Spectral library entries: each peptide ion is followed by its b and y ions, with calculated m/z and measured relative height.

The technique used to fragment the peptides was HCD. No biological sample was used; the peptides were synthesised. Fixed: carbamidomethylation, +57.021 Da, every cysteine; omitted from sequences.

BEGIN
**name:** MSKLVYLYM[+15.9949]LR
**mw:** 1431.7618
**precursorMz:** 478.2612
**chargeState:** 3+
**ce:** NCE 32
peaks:
	175.119 [17.00] (y1)
	219.080 [3.00] (b2)
	288.203 [18.01] (y2)
	299.655 [12.00] (y4(2+))
	347.175 [5.00] (b3)
	356.197 [3.00] (y5(2+))
	361.699 [2.00] (b6(2+))
	435.238 [39.99] (y3)
	437.728 [1.00] (y6(2+))
	460.259 [13.00] (b4)
	559.327 [18.01] (b5)
	598.302 [100.00] (y4)
	607.852 [2.00] (y9(2+))
	651.368 [3.00] (y10(2+))
	711.386 [35.01] (y5)
	722.391 [22.00] (b6)
	835.475 [5.00] (b7)
	874.449 [16.00] (y6)
	973.518 [7.00] (y7)
	1086.602 [6.00] (y8)
END

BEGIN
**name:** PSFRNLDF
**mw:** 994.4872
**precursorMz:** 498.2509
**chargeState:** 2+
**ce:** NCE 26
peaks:
	166.086 [23.00] (y1)
	185.092 [10.00] (b2)
	281.113 [14.00] (y2)
	301.656 [2.00] (b5(2+))
	358.198 [10.00] (b6(2+))
	415.711 [100.00] (b7(2+))
	488.262 [3.00] (b4)
	602.305 [4.00] (b5)
	664.341 [4.00] (y5)
	715.389 [15.00] (b6)
	811.410 [24.00] (y6)
	830.416 [32.01] (b7)
	898.442 [48.00] (y7)
END

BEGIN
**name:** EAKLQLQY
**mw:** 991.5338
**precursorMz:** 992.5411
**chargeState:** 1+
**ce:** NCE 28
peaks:
	310.140 [15.00] (y2)
	329.182 [27.00] (b3)
	423.224 [10.00] (y3)
	442.266 [56.01] (b4)
	551.282 [20.00] (y4)
	570.325 [97.02] (b5)
	664.366 [13.00] (y5)
	683.409 [100.00] (b6)
	792.461 [37.99] (y6)
	811.467 [64.99] (b7)
	863.499 [9.00] (y7)
END

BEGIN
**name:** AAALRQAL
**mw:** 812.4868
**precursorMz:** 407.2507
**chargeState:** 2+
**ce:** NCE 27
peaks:
	132.102 [12.00] (y1)
	143.081 [47.00] (b2)
	203.139 [5.00] (y2)
	214.119 [12.00] (b3)
	306.185 [4.00] (b6(2+))
	331.198 [1.00] (y3)
	336.214 [4.00] (y6(2+))
	341.703 [1.00] (b7(2+))
	371.732 [2.00] (y7(2+))
	483.304 [4.00] (b5)
	487.299 [22.00] (y4)
	600.383 [35.01] (y5)
	611.362 [12.00] (b6)
	671.420 [100.00] (y6)
	682.399 [11.00] (b7)
	742.457 [17.00] (y7)
END

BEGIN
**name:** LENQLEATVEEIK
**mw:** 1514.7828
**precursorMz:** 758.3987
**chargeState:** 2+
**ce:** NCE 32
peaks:
	147.113 [14.00] (y1)
	243.134 [49.00] (b2)
	260.197 [17.00] (y2)
	357.177 [18.01] (b3)
	389.239 [13.00] (y3)
	485.235 [27.00] (b4)
	518.282 [27.00] (y4)
	580.314 [2.00] (y10(2+))
	598.320 [9.00] (b5)
	617.350 [18.01] (y5)
	718.398 [35.01] (y6)
	727.362 [2.00] (b6)
	789.435 [62.99] (y7)
	798.399 [1.00] (b7)
	899.447 [2.00] (b8)
	918.478 [100.00] (y8)
	1031.562 [75.98] (y9)
	1159.620 [15.00] (y10)
	1273.663 [25.00] (y11)
	1402.706 [4.00] (y12)
END

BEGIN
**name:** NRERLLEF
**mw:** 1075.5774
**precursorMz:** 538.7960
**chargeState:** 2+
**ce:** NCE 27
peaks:
	166.086 [36.01] (y1)
	271.151 [9.00] (b2)
	278.651 [15.00] (b4(2+))
	295.129 [9.00] (y2)
	335.193 [11.00] (b5(2+))
	391.735 [16.00] (b6(2+))
	400.194 [15.00] (b3)
	408.213 [5.00] (y3)
	456.257 [100.00] (b7(2+))
	481.775 [7.00] (y7(2+))
	556.295 [7.00] (b4)
	677.398 [26.00] (y5)
	806.441 [25.00] (y6)
END

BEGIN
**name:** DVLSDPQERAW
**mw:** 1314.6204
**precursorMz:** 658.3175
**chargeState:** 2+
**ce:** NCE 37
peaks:
	205.097 [2.00] (y1)
	215.103 [35.01] (b2)
	276.134 [1.00] (y2)
	328.187 [6.00] (b3)
	393.698 [11.00] (y6(2+))
	415.219 [2.00] (b4)
	432.235 [7.00] (y3)
	561.278 [5.00] (y4)
	689.337 [5.00] (y5)
	786.389 [100.00] (y6)
	901.416 [7.00] (y7)
	988.448 [16.00] (y8)
	1101.532 [7.00] (y9)
END

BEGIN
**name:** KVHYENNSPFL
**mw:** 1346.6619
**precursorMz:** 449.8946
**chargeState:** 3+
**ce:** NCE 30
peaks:
	132.102 [100.00] (y1)
	279.170 [17.00] (y2)
	365.230 [9.00] (b3)
	376.223 [7.00] (y3)
	386.193 [7.00] (b6(2+))
	443.214 [34.01] (b7(2+))
	486.730 [85.01] (b8(2+))
	528.293 [7.00] (b4)
	535.257 [31.01] (b9(2+))
	608.791 [4.00] (b10(2+))
	657.336 [5.00] (b5)
	771.378 [6.00] (b6)
	885.421 [7.00] (b7)
	972.453 [24.00] (b8)
END